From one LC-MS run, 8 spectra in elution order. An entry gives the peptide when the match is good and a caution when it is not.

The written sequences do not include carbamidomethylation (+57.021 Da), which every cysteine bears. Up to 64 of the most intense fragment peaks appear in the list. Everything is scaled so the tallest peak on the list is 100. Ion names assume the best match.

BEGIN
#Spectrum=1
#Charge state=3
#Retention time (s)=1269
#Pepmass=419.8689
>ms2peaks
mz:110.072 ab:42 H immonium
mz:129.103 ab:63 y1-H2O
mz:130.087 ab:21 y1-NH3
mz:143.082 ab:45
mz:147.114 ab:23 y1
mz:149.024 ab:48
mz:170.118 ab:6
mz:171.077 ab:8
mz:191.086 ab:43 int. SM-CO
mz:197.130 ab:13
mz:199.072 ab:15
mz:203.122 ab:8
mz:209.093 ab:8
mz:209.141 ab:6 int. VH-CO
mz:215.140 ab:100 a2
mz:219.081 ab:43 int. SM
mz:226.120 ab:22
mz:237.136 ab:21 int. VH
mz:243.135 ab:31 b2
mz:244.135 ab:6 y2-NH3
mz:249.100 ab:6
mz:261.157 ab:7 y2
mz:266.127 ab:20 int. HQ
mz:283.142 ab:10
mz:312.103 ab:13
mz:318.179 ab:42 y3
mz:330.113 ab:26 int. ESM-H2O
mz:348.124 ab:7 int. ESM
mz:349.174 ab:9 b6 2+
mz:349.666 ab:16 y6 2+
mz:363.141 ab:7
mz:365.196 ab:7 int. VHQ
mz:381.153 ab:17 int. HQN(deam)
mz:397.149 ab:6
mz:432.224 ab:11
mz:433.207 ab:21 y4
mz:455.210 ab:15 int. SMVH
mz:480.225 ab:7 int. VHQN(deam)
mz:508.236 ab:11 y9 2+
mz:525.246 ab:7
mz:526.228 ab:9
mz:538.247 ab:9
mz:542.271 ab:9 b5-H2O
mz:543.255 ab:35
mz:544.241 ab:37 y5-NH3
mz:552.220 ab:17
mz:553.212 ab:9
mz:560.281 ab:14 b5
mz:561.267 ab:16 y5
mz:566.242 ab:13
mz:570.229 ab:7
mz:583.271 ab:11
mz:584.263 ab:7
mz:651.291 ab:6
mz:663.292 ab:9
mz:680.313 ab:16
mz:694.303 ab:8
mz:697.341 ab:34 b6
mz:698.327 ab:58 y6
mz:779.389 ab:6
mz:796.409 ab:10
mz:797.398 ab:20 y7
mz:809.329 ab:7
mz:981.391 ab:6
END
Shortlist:
1) IESMVHQN(deam)GNK [fairly high]
Monoisotopic mass: 1256.5819 Da
Share of listed intensity explained: 66%
From protein: GTPase IMAP family member 8 (GIMAP8, Q8ND71)
Residues: 419-429
Order taken from the database: I1-E2, S3-M4

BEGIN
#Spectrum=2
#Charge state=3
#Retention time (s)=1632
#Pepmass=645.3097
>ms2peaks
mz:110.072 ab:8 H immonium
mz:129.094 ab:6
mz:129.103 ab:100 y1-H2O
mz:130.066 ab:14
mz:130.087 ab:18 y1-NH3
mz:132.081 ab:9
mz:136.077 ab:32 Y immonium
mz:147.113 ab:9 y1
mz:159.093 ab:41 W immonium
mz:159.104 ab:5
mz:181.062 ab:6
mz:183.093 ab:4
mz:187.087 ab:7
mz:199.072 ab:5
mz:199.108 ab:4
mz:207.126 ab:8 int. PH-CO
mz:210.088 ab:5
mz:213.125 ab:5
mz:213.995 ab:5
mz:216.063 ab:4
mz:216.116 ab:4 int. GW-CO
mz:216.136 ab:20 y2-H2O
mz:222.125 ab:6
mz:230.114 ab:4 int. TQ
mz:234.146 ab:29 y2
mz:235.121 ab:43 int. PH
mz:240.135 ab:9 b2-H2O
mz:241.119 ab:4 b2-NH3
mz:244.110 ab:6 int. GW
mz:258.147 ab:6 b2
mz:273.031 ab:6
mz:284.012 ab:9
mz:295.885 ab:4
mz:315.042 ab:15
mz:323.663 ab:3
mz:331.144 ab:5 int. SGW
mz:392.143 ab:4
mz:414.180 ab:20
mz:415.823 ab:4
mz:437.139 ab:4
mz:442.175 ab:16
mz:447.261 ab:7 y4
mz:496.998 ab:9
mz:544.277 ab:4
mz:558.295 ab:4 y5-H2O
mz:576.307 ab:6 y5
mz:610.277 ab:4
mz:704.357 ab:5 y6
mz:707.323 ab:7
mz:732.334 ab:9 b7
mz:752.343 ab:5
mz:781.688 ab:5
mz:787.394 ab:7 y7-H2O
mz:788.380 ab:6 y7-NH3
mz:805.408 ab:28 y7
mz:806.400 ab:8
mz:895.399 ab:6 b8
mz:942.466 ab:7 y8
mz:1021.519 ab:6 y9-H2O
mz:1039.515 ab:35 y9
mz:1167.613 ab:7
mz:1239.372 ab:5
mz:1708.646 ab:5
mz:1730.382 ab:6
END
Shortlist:
1) KESGWSGYPHTQENVSK [high]
Monoisotopic mass: 1932.8966 Da
Share of listed intensity explained: 67%
From protein: GTPase IMAP family member 8 (GIMAP8, Q8ND71)
Residues: 626-642
Order taken from the database: K1-E2, S3-G7, N14-V15

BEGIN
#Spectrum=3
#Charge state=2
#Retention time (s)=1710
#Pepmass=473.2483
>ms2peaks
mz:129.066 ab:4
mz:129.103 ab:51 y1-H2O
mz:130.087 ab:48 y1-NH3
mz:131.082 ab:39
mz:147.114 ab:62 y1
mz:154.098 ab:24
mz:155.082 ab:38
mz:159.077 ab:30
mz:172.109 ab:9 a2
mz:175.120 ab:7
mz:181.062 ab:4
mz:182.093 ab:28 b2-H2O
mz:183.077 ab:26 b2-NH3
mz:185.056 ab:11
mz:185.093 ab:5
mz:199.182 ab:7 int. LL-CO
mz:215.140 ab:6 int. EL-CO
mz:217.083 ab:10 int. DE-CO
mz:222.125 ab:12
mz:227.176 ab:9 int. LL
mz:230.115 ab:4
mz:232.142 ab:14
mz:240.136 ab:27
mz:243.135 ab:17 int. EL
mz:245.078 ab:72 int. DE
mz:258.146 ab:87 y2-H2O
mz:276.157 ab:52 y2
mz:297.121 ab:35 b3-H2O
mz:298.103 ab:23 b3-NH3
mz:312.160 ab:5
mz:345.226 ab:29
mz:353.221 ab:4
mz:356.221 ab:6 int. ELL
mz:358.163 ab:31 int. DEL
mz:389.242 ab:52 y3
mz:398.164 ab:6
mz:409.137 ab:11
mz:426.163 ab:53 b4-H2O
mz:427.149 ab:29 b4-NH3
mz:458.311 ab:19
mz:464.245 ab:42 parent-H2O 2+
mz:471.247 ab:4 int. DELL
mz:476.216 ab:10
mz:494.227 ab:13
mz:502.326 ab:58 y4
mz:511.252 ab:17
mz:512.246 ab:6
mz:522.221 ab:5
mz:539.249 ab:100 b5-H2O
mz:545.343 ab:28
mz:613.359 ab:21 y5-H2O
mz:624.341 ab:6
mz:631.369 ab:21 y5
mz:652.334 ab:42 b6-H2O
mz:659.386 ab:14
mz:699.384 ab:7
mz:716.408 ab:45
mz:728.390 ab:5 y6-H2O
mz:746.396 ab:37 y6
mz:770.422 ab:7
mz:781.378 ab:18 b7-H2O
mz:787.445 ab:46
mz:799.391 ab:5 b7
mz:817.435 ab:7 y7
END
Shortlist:
1) QADELLEK [high]
Monoisotopic mass: 944.4815 Da
Share of listed intensity explained: 68%
From protein: GTPase IMAP family member 8 (GIMAP8, Q8ND71)
Residues: 411-418
Order taken from the database: none
Looks chimeric with: SAAGNSILGR, charge 2, m/z 473.26; its peaks: 159.08 -> b2 | 175.12 -> y1 | 230.12 -> b3 | 232.14 -> y2 | 345.23 -> y3 | 458.31 -> y4 | 545.34 -> y5 | 659.39 -> y6 | 716.41 -> y7 | 787.45 -> y8

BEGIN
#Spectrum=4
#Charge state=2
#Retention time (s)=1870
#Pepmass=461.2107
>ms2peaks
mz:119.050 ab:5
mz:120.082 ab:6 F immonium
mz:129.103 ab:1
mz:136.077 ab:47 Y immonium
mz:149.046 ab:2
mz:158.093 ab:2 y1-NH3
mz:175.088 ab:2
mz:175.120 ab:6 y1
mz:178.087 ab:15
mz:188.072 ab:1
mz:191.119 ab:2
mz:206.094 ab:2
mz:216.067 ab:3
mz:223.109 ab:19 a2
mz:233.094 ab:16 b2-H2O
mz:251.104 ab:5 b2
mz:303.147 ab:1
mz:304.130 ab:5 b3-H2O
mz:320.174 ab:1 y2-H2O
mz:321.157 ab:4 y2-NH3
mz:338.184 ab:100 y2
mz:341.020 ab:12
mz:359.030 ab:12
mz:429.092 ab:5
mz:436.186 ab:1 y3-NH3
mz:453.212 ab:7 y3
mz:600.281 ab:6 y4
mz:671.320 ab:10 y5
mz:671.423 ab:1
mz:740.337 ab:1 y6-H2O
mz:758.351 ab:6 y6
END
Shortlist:
1) YSAFN(deam)YR [high]
Monoisotopic mass: 920.4028 Da
Share of listed intensity explained: 79%
From protein: GTPase IMAP family member 8 (GIMAP8, Q8ND71)
Residues: 396-402
Order taken from the database: none

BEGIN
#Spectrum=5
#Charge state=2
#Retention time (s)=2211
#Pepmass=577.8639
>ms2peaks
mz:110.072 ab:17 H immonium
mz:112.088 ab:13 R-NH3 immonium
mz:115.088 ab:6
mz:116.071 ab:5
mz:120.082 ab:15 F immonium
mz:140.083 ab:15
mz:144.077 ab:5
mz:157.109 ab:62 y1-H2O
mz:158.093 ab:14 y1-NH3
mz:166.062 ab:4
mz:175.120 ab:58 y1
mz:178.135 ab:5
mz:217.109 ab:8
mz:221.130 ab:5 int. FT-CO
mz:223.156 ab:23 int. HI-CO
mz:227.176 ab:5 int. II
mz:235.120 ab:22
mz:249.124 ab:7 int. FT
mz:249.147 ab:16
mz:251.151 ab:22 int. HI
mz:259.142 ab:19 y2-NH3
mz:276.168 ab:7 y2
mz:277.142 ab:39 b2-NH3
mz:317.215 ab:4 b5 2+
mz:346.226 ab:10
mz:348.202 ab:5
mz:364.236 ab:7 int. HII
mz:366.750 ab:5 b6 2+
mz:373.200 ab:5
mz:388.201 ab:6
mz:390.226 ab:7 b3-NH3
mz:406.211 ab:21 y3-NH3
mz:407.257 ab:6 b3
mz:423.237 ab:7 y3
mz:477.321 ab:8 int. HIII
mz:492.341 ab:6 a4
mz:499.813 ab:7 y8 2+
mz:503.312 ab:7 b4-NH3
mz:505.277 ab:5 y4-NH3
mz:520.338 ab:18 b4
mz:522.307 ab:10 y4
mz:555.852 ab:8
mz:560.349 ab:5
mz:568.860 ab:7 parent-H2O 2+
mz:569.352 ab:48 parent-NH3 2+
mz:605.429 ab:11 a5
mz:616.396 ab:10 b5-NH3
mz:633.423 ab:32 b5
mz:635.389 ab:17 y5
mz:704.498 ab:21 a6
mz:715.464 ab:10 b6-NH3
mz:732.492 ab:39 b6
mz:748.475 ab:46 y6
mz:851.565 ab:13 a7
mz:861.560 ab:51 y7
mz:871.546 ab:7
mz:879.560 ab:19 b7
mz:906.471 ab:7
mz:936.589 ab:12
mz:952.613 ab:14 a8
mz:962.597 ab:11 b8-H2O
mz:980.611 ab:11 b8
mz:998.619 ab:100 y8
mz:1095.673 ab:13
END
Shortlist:
1) RHIIIVFTR [high]
Monoisotopic mass: 1153.7084 Da
Share of listed intensity explained: 84%
From protein: GTPase IMAP family member 8 (GIMAP8, Q8ND71)
Residues: 127-135
Order taken from the database: none

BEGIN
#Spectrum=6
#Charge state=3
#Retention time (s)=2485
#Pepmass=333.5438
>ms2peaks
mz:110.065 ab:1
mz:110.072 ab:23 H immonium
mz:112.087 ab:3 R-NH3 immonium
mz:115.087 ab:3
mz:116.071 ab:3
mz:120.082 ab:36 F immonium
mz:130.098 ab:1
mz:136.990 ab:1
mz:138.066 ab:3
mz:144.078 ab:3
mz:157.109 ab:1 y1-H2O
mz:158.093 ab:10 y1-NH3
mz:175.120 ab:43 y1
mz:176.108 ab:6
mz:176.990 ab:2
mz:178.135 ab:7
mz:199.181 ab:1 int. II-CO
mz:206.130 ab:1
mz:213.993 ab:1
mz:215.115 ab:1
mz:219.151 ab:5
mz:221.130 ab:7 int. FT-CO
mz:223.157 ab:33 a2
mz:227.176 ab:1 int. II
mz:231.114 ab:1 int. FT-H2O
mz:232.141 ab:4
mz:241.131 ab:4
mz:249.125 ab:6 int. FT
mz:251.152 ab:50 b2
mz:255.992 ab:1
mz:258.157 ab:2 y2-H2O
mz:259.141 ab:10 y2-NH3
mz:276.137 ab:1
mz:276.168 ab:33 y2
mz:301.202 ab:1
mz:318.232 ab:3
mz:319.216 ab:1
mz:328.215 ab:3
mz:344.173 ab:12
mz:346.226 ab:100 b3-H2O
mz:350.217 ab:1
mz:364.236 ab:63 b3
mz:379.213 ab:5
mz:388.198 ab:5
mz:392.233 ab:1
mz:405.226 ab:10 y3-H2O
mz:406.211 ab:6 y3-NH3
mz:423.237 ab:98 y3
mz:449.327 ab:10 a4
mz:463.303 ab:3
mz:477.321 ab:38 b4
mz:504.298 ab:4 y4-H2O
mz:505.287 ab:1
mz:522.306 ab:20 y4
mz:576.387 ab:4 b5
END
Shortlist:
1) HIIIVFTR [high]
Monoisotopic mass: 997.6073 Da
Share of listed intensity explained: 88%
From protein: GTPase IMAP family member 8 (GIMAP8, Q8ND71)
Residues: 128-135
Order taken from the database: H1-I2

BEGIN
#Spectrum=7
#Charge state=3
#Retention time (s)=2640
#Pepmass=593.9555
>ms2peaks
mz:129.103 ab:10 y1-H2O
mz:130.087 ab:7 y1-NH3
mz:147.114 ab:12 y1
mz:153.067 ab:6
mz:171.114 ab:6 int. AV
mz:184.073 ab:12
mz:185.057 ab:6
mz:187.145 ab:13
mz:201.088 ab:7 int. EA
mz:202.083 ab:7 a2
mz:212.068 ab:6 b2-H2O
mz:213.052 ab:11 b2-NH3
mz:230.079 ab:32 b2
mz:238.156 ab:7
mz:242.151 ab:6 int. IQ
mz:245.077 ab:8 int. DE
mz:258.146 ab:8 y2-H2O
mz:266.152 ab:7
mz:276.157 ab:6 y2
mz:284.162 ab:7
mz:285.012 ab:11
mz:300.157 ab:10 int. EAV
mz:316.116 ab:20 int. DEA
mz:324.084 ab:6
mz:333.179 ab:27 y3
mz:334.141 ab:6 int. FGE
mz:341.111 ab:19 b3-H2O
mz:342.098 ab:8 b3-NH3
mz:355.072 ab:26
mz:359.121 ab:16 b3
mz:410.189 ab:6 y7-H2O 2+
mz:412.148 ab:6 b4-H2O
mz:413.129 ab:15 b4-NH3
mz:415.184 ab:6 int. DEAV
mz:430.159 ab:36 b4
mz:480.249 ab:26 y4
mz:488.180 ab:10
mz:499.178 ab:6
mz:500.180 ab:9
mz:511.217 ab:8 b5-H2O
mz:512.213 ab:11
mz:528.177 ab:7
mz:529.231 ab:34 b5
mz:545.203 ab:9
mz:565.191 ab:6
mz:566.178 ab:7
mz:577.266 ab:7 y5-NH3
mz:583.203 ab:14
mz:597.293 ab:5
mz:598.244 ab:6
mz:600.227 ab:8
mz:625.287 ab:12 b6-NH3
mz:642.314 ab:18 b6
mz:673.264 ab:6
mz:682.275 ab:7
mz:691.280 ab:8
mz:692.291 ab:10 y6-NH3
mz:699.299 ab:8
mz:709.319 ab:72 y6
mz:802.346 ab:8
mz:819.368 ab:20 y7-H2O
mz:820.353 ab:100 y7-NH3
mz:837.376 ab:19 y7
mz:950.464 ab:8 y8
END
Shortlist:
1) NDEAVLSTIQN(deam)NFGEK [low]
2) NDEAVLSTIQNN(deam)FGEK [low]
The doubt is over which residue is modified.
From protein: GTPase IMAP family member 8 (GIMAP8, Q8ND71)
Residues: 339-354

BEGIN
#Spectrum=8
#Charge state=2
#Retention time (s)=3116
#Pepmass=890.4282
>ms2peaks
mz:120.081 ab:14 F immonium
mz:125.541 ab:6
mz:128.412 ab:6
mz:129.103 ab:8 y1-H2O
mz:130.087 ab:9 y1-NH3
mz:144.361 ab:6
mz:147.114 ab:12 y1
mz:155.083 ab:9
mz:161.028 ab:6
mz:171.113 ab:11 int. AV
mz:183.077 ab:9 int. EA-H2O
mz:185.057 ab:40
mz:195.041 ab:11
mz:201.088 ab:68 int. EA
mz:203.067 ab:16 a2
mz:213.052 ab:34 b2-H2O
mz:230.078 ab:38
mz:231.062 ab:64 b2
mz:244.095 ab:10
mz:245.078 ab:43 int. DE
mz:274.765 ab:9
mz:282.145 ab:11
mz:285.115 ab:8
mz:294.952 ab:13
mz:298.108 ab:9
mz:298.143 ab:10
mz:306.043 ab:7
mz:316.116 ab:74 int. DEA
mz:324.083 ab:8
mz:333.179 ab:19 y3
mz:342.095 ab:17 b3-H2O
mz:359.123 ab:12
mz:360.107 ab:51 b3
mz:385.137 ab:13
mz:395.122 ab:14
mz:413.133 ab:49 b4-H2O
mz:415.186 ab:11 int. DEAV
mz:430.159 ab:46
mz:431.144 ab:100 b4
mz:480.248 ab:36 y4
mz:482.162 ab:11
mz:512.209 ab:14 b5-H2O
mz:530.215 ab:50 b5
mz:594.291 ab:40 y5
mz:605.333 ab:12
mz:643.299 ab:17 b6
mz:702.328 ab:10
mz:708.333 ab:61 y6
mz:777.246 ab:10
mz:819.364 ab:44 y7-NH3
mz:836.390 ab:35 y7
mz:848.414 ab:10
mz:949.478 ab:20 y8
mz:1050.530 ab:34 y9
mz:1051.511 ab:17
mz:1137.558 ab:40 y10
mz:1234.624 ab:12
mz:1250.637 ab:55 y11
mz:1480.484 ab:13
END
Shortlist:
1) N(deam)DEAVLSTIQNNFGEK [high]
Monoisotopic mass: 1778.8323 Da
Share of listed intensity explained: 73%
From protein: GTPase IMAP family member 8 (GIMAP8, Q8ND71)
Residues: 339-354
Order taken from the database: N1-D2, G14-E15

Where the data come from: The sample was prepared from Homo sapiens. Digestion enzyme: trypsin. The fragmentation method was HCD.